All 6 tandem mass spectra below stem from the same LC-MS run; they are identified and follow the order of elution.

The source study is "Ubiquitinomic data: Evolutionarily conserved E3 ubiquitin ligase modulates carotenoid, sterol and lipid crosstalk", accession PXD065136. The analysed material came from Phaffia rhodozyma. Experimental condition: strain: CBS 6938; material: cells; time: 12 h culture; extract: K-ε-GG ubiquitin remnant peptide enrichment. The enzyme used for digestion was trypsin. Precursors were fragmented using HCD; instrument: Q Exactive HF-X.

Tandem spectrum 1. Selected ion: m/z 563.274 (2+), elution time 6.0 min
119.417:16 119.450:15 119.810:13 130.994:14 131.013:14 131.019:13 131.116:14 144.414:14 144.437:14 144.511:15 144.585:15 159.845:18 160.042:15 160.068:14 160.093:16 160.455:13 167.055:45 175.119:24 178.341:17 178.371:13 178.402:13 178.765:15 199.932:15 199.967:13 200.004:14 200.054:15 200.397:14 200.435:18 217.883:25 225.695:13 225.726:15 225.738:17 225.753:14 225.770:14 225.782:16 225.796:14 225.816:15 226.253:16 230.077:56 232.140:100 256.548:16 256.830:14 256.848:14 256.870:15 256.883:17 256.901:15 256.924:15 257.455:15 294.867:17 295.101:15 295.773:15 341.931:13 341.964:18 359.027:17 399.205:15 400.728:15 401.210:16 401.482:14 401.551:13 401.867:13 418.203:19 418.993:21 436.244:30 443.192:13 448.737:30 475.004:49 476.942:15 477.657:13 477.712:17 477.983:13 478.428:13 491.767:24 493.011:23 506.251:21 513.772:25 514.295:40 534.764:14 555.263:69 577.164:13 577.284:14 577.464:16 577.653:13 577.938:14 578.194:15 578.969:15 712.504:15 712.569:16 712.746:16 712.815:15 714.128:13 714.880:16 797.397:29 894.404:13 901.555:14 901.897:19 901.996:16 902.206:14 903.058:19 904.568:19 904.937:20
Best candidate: DNVK(+114.04)HADGR
Probability correct: 0.99
Molecular formula: C44H72N18O17
Backbone bonds with an ion: 6 of 8
Organism: Phaffia rhodozyma
Marked peaks: {"y1": 175.119, "b2": 230.077, "y2": 232.140, "y6^2": 399.205, "y4": 418.203, "y7^2": 448.737, "y5": 555.263, "y6": 797.397, "b7": 894.404}

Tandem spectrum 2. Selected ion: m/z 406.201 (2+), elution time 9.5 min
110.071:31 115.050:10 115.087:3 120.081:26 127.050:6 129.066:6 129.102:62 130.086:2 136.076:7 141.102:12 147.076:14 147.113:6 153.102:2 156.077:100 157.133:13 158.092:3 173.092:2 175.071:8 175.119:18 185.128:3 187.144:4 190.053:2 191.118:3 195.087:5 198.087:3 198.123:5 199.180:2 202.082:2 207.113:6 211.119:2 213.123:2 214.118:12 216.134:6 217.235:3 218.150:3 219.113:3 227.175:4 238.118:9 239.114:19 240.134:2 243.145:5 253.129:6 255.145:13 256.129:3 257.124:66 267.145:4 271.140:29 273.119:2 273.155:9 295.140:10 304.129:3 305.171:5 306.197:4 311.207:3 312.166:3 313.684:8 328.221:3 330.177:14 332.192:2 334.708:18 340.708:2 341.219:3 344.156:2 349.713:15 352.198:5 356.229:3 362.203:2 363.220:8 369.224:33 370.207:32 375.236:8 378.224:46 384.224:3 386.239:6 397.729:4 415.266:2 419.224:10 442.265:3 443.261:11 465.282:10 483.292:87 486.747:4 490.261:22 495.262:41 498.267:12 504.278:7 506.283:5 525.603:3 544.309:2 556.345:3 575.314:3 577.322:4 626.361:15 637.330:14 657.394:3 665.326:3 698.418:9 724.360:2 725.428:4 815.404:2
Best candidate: SSFASNAK
Probability correct: 0.90
Molecular formula: C34H54N10O13
Backbone bonds with an ion: 7 of 7
Organism: Phaffia rhodozyma
Marked peaks: {"immonium F": 120.081, "y1-H2O": 129.102, "y1-NH3": 130.086, "a2": 147.076, "y1": 147.113, "b2": 175.071, "y2": 218.150, "b3-H2O": 304.129, "y3": 332.192, "y4": 419.224, "y5": 490.261, "y6": 637.330, "y7": 724.360}
Probably mixed in: ALKEPPR/2 at m/z 405.75, with y1 175.119, b2 185.128, y3 369.224, b4 442.265, y4 498.267, y5 626.361

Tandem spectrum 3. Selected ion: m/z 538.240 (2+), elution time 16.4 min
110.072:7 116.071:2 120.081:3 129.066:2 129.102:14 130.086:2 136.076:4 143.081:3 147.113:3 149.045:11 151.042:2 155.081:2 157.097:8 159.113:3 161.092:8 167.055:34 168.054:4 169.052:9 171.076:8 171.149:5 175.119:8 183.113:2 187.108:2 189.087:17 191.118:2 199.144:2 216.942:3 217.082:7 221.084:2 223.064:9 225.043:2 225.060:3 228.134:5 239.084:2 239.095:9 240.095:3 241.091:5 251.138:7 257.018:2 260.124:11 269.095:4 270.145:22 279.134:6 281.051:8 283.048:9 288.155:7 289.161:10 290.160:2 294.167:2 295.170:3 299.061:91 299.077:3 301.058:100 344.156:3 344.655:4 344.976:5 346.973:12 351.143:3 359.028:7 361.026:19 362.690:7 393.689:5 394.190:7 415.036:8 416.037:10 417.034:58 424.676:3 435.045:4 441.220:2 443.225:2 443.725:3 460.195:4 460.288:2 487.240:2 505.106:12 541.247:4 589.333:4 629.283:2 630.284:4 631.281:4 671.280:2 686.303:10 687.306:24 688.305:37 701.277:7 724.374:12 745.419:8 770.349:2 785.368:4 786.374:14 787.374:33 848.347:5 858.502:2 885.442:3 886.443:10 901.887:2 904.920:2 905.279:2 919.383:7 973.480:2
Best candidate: GVAFC(+57.02)HDNR
Probability correct: 0.90
Molecular formula: C44H66N16O14S
Backbone bonds with an ion: 6 of 8
Organism: Phaffia rhodozyma
Marked peaks: {"immonium H": 110.072, "immonium F": 120.081, "a2": 129.102, "b2": 157.097, "y1": 175.119, "b3": 228.134, "y2": 289.161, "y5^2": 351.143, "y6^2": 424.676, "y7^2": 460.195, "y4": 541.247, "y5": 701.277, "y6": 848.347, "y7": 919.383}

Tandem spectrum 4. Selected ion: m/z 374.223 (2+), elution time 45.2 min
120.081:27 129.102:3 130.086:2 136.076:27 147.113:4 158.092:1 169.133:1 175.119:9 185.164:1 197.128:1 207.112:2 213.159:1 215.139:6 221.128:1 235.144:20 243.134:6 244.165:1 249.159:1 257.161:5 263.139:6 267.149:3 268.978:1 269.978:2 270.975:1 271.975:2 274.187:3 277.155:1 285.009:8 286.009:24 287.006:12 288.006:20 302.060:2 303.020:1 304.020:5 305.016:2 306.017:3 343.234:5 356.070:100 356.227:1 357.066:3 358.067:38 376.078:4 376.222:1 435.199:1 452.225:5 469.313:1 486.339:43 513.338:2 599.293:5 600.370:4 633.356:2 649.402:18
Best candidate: FSGLPVK
Probability correct: 0.90
Molecular formula: C36H58N8O9
Backbone bonds with an ion: 4 of 6
Organism: Phaffia rhodozyma
Marked peaks: {"immonium F": 120.081, "y1-H2O": 129.102, "y1-NH3": 130.086, "y1": 147.113, "a2": 207.112, "y3": 343.234, "y5": 513.338, "y6": 600.370}

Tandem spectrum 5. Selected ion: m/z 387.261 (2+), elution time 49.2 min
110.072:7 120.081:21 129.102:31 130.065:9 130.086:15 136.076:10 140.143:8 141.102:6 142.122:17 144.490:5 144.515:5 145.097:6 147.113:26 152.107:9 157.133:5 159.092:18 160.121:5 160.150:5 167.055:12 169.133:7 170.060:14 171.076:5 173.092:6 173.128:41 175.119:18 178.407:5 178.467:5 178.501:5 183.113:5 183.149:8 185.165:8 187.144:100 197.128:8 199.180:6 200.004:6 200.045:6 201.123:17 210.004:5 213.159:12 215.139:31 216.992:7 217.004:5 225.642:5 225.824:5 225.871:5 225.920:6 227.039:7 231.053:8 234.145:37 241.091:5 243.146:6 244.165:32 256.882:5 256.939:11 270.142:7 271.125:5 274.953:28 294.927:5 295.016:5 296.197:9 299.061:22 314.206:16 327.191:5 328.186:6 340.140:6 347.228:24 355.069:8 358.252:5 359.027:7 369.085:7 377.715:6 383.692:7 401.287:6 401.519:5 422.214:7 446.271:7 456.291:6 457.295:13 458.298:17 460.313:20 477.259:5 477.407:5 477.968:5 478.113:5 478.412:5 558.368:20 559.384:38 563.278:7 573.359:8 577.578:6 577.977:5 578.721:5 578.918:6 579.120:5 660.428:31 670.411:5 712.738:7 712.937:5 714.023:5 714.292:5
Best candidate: LTVLLSK
Probability correct: 0.99
Molecular formula: C36H68N8O10
Backbone bonds with an ion: 6 of 6
Organism: Phaffia rhodozyma
Marked peaks: {"y1-H2O": 129.102, "y1-NH3": 130.086, "y1": 147.113, "a2": 187.144, "b2-H2O": 197.128, "b2": 215.139, "y2": 234.145, "b3-H2O": 296.197, "b3": 314.206, "y3": 347.228, "y4": 460.313, "y5": 559.384, "y6": 660.428}

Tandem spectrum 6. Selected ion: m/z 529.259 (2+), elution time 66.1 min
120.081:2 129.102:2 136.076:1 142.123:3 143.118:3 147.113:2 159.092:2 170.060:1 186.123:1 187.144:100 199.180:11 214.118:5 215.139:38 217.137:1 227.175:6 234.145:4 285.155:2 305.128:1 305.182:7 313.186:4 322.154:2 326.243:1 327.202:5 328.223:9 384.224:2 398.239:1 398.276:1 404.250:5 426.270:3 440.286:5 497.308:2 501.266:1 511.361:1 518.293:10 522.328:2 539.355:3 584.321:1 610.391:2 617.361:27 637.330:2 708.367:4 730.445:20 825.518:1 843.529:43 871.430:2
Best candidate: WYAYGELR
Probability correct: 0.90
Molecular formula: C51H68N12O13
Backbone bonds with an ion: 3 of 7
Organism: Phaffia rhodozyma
Marked peaks: {"immonium Y": 136.076, "immonium W": 159.092, "a2": 322.154, "y5": 637.330, "y6": 708.367, "y7": 871.430}
Probably mixed in: TILIVNVASK/2 at m/z 529.33, with y1 147.113, b2 215.139, y2 234.145, y3 305.182, b3 328.223, y4 404.250, y5 518.293, y6 617.361, y7 730.445, y8 843.529